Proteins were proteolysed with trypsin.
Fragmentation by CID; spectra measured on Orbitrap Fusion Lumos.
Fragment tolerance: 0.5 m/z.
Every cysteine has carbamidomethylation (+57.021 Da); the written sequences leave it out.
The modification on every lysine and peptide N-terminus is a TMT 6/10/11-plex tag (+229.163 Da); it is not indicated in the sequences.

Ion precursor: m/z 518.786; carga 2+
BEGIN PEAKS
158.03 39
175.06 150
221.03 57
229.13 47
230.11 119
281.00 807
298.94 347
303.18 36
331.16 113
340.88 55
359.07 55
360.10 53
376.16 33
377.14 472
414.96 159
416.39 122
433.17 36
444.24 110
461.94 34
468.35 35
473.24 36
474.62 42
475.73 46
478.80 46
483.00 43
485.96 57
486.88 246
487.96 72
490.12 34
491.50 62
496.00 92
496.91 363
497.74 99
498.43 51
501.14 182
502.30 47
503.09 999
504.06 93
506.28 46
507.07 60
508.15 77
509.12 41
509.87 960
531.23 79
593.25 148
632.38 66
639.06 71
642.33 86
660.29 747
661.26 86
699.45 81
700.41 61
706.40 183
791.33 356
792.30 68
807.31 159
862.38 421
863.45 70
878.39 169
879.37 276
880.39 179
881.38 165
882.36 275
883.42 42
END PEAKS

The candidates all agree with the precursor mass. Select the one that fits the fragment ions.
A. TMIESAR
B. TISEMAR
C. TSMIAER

The answer is B. A count of matched b and y ions gives 6 for A, 11 for B and 5 for C.

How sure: almost certain, 99%
Assigned peaks: y(1)-NH3 at 158.03, y(1) at 175.06, y(2)-NH3 at 229.13, a(1) at 303.18, b(1) at 331.16, y(3)-H2O at 359.07, y(3) at 377.14, a(2) at 416.39, b(2) at 444.24, y(4) at 506.28, parent-H2O++ at 509.87, b(3) at 531.23, y(5) at 593.25, b(4)-H2O at 642.33, b(4) at 660.29, b(4) isotope at 661.26, y(6) at 706.40, b(5) at 791.33, b(5) isotope at 792.30, b(6) at 862.38, b(6) isotope at 863.45